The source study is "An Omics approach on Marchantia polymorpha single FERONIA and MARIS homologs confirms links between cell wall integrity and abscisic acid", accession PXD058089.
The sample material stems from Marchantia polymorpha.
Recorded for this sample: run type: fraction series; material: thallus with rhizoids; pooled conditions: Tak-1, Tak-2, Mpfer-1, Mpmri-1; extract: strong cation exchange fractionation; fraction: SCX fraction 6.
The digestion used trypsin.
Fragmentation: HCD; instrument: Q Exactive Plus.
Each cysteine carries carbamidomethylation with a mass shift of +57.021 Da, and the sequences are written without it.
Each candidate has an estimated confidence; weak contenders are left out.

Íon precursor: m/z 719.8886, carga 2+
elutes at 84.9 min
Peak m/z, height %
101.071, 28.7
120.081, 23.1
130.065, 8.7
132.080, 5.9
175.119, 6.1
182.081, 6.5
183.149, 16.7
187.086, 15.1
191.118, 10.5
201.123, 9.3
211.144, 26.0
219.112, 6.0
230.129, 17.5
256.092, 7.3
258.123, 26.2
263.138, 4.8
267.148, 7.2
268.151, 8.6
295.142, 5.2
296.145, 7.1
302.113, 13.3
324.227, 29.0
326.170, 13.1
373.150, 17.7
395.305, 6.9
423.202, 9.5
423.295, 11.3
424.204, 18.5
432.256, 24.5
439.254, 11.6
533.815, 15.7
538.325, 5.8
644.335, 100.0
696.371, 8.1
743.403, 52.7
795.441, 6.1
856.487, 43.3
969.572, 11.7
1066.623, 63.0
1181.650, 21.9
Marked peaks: 175.119 -> y1, 432.256 -> y4, 644.335 -> y6, 743.403 -> y7, 856.487 -> y8, 969.572 -> y9, 1066.623 -> y10, 533.815 -> y10 2+, 1181.650 -> y11, 258.123 -> b2, 373.150 -> b3, 696.371 -> b6, 795.441 -> b7, 230.129 -> a2, 183.149 -> int(PL-CO), 211.144 -> int(PL), 302.113 -> int(WD), 324.227 -> int(PLL), 326.170 -> int(DPL), 423.295 -> int(PLLV), 439.254 -> int(DPLL)
Peptide matches:
- AWDPLLVPDASVR (prob. 0.99)
Mods: none
Chemical formula: C66H103N17O19
Precursor error: +0.7 ppm
Intensity explained: 73%
Cleavages seen: 8 of 12
Neutral mass: 1437.763 Da